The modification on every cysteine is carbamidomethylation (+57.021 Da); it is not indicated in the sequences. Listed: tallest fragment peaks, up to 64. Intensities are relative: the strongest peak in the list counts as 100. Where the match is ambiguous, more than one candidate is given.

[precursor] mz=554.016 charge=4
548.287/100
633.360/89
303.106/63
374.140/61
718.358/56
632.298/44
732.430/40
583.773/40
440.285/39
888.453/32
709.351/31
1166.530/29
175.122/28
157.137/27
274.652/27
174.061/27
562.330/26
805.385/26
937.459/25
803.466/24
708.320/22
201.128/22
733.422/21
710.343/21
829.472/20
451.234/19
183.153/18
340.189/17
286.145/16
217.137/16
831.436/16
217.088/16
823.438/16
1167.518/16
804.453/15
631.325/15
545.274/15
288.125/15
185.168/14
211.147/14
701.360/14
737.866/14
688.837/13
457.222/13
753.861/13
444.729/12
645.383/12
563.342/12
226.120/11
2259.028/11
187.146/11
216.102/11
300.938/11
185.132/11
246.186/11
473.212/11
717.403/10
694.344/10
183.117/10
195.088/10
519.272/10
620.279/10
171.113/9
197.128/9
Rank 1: TDAFSQHHLEPLECPFER
Confidence in the match: 0.90
Next best: none close
Theoretical neutral mass: 2212.0008 Da | Intensity explained: 24% | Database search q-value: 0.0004 | From protein: Paired box protein Pax-8 (PAX8, Q06710) | Order not fixed by the main ion series: T1-A3, F4-E10, F16-E17
Peak assignments:
mz,ion
548.287,y_4
632.298,b_11^2+
583.773,b_10^2+
1166.530,b_10
175.122,y_1
274.652,y_4^2+
708.320,y_5
451.234,y_3
288.125,b_3
688.837,b_12^2+
226.120,y_3^2+

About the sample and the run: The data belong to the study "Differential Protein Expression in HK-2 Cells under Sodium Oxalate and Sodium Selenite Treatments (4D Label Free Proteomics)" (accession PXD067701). Source organism: Homo sapiens. Proteins were digested with trypsin. The measurements used Q Exactive as the mass spectrometer and HCD for fragmentation.